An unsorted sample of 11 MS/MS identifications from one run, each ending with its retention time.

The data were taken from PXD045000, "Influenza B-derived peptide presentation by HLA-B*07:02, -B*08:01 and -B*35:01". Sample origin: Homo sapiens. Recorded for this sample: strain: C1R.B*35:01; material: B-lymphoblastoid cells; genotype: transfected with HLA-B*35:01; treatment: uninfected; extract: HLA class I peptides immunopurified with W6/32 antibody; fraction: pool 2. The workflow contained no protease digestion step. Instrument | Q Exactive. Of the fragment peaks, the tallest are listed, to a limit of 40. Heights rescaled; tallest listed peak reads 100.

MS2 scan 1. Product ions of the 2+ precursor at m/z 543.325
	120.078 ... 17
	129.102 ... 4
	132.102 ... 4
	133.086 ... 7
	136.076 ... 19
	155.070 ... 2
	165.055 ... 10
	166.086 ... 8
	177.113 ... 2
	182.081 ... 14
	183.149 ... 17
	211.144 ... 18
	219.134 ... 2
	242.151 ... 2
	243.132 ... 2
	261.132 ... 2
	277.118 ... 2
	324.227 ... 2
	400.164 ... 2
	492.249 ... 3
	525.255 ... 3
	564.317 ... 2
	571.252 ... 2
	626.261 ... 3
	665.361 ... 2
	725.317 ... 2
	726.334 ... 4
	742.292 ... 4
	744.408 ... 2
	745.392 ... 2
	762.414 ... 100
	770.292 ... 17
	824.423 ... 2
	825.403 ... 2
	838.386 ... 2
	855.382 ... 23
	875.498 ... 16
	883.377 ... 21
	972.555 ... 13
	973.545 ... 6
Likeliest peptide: IPIPTLREF
Conf.: 99%
Assignments: 166.086 y1, 183.149 a2, 211.144 b2, 277.118 y2-H2O, 324.227 b3, 564.317 y4, 665.361 y5, 744.408 y6-H2O, 745.392 y6-NH3, 762.414 y6, 875.498 y7, 972.555 y8
Elution time: 61.4 minutes

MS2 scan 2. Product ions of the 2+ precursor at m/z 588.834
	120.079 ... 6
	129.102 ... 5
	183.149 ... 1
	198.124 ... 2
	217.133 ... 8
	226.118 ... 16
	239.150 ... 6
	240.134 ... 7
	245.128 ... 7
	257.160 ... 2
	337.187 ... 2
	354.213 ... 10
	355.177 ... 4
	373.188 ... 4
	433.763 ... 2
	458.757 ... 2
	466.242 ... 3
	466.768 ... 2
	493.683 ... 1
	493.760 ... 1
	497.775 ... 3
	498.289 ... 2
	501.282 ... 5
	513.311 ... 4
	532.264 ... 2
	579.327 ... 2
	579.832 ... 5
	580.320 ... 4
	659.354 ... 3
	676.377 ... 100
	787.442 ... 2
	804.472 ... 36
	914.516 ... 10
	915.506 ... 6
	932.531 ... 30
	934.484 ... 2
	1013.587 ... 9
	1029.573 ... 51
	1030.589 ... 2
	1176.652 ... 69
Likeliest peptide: FPQKPIQRY
Conf.: 99%
Assignments: 120.079 immonium F, 198.124 internal-PQ-CO, 217.133 a2, 226.118 internal-PQ, 245.128 b2, 257.160 internal-QK, 354.213 internal-PQK, 355.177 b3-H2O, 373.188 b3, 466.242 y3, 466.768 y7^2+, 498.289 b8^2+, 501.282 b4, 579.327 y4, 580.320 parent-NH3^2+, 659.354 y5-NH3, 676.377 y5, 787.442 y6-NH3, 804.472 y6, 915.506 y7-NH3, 932.531 y7, 1176.652 parent
Elution time: 29.6 minutes

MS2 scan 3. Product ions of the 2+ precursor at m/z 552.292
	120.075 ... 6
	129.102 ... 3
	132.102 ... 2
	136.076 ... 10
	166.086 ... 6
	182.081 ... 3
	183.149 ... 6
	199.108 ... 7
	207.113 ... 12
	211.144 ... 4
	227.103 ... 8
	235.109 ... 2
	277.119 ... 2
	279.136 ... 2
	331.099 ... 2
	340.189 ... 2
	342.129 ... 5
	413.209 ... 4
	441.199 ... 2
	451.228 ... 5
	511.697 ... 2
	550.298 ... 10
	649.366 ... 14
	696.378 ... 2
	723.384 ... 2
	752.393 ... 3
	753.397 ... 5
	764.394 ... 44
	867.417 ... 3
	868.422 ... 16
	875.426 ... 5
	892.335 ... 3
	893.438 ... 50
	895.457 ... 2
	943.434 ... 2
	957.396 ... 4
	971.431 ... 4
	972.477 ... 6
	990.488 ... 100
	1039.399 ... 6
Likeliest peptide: LPEDVVREF
Conf.: 99%
Assignments: 166.086 y1, 183.149 a2, 199.108 internal-PE-CO, 211.144 b2, 227.103 internal-PE, 277.119 y2-H2O, 340.189 b3, 342.129 internal-PED, 441.199 internal-PEDV, 451.228 y3, 550.298 y4, 649.366 y5, 764.394 y6, 875.426 y7-H2O, 893.438 y7, 972.477 y8-H2O, 990.488 y8
Elution time: 52.7 minutes

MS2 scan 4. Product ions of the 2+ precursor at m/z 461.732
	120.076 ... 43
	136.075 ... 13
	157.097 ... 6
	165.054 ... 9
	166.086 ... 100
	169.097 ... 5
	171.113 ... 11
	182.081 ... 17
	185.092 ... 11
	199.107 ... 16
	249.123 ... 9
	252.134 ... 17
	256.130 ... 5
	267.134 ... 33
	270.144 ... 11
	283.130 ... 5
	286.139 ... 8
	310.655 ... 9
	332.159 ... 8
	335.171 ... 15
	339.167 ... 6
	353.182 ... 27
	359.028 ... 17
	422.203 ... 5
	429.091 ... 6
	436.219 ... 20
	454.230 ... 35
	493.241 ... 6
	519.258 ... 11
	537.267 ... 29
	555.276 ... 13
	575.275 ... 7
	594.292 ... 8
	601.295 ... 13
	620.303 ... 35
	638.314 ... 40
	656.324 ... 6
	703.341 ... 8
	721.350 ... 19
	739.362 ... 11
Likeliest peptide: TPSPATTTF
Conf.: 98%
Assignments: 157.097 internal-PS-CO, 166.086 y1, 169.097 internal-PA, 171.113 a2, 185.092 internal-PS, 199.107 b2, 249.123 y2-H2O, 252.134 internal-PAT-H2O, 256.130 internal-SPA, 267.134 y2, 270.144 internal-PAT, 286.139 b3, 353.182 internal-PSPA, 436.219 b5-H2O, 454.230 b5, 537.267 b6-H2O, 555.276 b6, 638.314 b7-H2O, 656.324 b7, 739.362 b8-H2O
Elution time: 42.4 minutes

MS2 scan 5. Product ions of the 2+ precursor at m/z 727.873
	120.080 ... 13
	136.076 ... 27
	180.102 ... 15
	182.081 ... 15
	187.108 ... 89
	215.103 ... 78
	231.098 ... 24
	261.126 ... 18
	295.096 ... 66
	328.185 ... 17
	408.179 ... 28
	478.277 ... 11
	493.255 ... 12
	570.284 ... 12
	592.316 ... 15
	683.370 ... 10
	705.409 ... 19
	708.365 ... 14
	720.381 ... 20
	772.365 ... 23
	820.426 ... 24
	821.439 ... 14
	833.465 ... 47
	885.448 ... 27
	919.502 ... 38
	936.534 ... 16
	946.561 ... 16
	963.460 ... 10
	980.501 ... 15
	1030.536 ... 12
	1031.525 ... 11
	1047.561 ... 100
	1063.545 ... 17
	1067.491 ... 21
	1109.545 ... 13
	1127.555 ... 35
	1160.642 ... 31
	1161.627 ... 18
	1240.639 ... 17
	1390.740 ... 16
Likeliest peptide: DVLNQLHVQLM(+15.99)E
Conf.: 99%
Assignments: 187.108 a2, 215.103 b2, 231.098 y2-CH4SO, 261.126 internal-LM(+15.99), 295.096 y2, 328.185 b3, 408.179 y3, 478.277 internal-QLHV, 493.255 internal-NQLH, 570.284 b5, 683.370 b6, 708.365 y6-CH4SO, 772.365 y6, 820.426 b7, 885.448 y7, 919.502 b8, 1030.536 b9-NH3, 1047.561 b9, 1063.545 y9-CH4SO, 1109.545 y9-H2O, 1127.555 y9, 1160.642 b10, 1240.639 y10
Elution time: 62.1 minutes

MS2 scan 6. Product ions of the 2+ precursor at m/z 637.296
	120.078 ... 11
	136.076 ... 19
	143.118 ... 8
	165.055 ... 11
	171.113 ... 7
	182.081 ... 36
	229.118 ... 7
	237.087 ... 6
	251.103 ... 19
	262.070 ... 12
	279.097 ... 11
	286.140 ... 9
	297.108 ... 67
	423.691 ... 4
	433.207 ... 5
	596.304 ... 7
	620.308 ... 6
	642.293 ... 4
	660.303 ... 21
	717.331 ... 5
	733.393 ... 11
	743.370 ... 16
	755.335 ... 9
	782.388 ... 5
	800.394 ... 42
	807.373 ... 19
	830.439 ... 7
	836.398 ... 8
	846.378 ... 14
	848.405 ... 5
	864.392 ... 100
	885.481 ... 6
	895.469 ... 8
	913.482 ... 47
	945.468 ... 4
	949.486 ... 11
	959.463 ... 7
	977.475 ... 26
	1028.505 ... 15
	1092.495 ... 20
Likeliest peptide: M(+15.99)PKGTEFGIDY
Conf.: 99%
Assignments: 136.076 immonium Y, 143.118 internal-GI-CO, 171.113 internal-GI, 182.081 y1, 229.118 internal-ID, 279.097 y2-H2O, 286.140 internal-GID, 297.108 y2, 423.691 b8-H2O^2+, 433.207 internal-FGID, 596.304 b6-CH4SO, 642.293 b6-H2O, 660.303 b6, 743.370 b7-CH4SO, 800.394 b8-CH4SO, 807.373 b7, 836.398 a8, 846.378 b8-H2O, 864.392 b8, 913.482 b9-CH4SO, 949.486 a9, 959.463 b9-H2O, 977.475 b9, 1028.505 b10-CH4SO, 1092.495 b10
Elution time: 46.7 minutes

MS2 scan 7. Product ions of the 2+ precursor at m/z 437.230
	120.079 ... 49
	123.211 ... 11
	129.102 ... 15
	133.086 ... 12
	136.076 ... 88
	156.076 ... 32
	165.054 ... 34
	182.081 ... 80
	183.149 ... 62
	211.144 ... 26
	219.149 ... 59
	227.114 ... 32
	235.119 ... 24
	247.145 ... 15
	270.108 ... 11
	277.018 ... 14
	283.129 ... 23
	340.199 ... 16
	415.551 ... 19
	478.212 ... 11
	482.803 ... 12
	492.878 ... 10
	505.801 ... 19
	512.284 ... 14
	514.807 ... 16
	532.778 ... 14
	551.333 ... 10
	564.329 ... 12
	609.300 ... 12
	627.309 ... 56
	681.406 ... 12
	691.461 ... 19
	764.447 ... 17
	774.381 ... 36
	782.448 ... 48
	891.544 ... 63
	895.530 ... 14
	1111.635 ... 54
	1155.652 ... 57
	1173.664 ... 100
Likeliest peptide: VFDTAIAH
Conf.: 99%
Assignments: 120.079 immonium F, 156.076 y1, 219.149 a2, 227.114 y2, 247.145 b2, 340.199 y3, 512.284 y5, 609.300 y6-H2O, 627.309 y6, 774.381 y7
Elution time: 36.6 minutes

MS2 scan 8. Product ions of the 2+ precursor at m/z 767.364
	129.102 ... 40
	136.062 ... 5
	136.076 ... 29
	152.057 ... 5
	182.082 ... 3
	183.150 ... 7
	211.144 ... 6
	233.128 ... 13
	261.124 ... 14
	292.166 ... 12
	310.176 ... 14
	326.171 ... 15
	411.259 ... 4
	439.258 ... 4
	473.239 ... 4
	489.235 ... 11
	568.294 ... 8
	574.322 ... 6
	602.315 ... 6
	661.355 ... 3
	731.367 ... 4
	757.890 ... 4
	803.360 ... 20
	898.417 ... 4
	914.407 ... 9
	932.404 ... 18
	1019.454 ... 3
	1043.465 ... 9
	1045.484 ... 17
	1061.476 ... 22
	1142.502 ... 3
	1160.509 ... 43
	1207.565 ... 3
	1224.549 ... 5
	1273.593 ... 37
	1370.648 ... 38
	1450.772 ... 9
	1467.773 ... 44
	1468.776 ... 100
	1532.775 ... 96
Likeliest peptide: YPLDLEGGSEYKY
Conf.: 99%
Assignments: 136.076 immonium Y, 182.082 y1, 183.150 internal-PL-CO, 211.144 internal-PL, 233.128 a2, 261.124 b2, 292.166 y2-H2O, 310.176 y2, 326.171 internal-PLD, 439.258 internal-PLDL, 473.239 y3, 489.235 b4, 568.294 internal-PLDLE, 574.322 a5, 602.315 b5, 731.367 b6, 803.360 y7, 932.404 y8, 1043.465 b10-H2O, 1045.484 y9, 1061.476 b10, 1142.502 y10-H2O, 1160.509 y10, 1224.549 b11, 1273.593 y11, 1370.648 y12
Elution time: 54.3 minutes

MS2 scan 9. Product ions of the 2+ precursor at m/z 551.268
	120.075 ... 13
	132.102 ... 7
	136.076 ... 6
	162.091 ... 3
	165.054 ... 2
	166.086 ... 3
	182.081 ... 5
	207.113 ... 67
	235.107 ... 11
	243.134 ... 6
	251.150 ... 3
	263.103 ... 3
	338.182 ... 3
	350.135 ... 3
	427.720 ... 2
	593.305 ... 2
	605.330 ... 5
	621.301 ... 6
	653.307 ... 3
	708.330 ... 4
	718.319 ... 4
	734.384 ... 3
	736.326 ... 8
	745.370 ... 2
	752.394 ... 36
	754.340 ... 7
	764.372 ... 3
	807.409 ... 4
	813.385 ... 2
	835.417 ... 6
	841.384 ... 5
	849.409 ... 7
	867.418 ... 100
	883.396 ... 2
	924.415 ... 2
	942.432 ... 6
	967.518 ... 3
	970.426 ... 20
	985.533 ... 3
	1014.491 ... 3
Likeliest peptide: SFDFRTSEI
Conf.: 99%
Assignments: 132.102 y1, 207.113 a2, 235.107 b2, 243.134 y2-H2O, 263.103 internal-FD, 350.135 b3, 605.330 y5, 653.307 b5, 734.384 y6-H2O, 752.394 y6, 813.385 a7, 841.384 b7, 849.409 y7-H2O, 867.418 y7, 942.432 a8, 970.426 b8, 1014.491 y8
Elution time: 52.4 minutes

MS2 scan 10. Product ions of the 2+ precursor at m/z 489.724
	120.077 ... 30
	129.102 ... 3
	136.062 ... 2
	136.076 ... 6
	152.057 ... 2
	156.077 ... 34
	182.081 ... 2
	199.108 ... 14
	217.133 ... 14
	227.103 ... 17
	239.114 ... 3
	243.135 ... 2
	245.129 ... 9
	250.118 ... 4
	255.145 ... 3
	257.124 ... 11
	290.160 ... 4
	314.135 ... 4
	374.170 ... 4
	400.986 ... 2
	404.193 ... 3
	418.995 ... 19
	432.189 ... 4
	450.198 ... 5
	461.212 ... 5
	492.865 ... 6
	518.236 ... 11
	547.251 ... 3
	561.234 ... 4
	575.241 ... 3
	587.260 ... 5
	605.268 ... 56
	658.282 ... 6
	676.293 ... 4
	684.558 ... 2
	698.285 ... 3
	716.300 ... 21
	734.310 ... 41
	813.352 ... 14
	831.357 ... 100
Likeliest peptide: FPESGGFTH
Conf.: 99%
Assignments: 156.077 y1, 199.108 internal-PE-CO, 217.133 a2, 227.103 internal-PE, 239.114 y2-H2O, 245.129 b2, 257.124 y2, 314.135 internal-PES, 374.170 b3, 404.193 y3, 518.236 y5, 547.251 a6, 575.241 b6, 587.260 y6-H2O, 605.268 y6, 716.300 y7-H2O, 734.310 y7, 813.352 y8-H2O, 831.357 y8
Elution time: 36.5 minutes

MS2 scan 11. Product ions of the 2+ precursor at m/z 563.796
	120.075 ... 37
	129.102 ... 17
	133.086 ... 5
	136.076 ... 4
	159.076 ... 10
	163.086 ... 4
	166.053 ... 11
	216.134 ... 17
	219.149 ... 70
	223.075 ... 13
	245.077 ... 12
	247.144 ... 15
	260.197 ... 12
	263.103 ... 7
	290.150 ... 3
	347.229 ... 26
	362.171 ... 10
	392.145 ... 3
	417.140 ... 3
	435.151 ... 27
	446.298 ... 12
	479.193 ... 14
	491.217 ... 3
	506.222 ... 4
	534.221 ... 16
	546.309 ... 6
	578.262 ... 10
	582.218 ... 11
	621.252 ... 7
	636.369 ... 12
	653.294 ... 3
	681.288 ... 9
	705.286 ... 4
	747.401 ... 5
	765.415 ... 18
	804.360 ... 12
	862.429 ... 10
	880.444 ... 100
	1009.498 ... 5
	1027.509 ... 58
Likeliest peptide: VFDKEKDVF
Conf.: 95%
Assignments: 219.149 a2, 247.144 b2, 263.103 internal-FD, 362.171 b3, 747.401 b6, 765.415 y6, 862.429 b7, 880.444 y7, 1009.498 y8-H2O, 1027.509 y8
Elution time: 58.9 minutes